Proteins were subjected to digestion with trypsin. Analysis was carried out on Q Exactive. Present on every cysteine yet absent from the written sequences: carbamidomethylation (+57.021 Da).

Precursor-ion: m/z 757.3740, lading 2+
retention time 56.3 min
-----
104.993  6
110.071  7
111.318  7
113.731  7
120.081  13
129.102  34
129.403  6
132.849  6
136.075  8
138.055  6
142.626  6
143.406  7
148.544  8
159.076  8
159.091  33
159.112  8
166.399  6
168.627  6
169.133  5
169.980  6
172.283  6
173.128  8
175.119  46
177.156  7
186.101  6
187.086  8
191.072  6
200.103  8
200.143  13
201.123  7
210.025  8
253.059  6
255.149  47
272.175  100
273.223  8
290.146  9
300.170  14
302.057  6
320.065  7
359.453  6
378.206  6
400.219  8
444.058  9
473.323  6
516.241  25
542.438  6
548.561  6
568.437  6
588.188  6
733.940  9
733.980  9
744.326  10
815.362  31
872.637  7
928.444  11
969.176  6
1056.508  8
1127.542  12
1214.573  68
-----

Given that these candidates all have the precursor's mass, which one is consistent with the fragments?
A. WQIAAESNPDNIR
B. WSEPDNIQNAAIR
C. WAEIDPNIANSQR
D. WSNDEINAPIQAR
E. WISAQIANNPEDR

WISAQIANNPEDR, labeled E. In terms of matched b and y ions, the counts are 1 for A, 1 for B, 1 for C, 1 for D and 10 for E.

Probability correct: 99%
Peak identities:
  272.175 a2
  1214.573 y11
  175.119 y1
  159.091 imm W
  815.362 y7
  516.241 y4
  300.170 b2
  1127.542 y10
  928.444 y8
  744.326 y6
  290.146 y2
  1056.508 y9
  159.076 int. SA
  173.128 int. IS-CO
  400.219 int. ISAQ
  200.103 int. AQ
  201.123 int. IS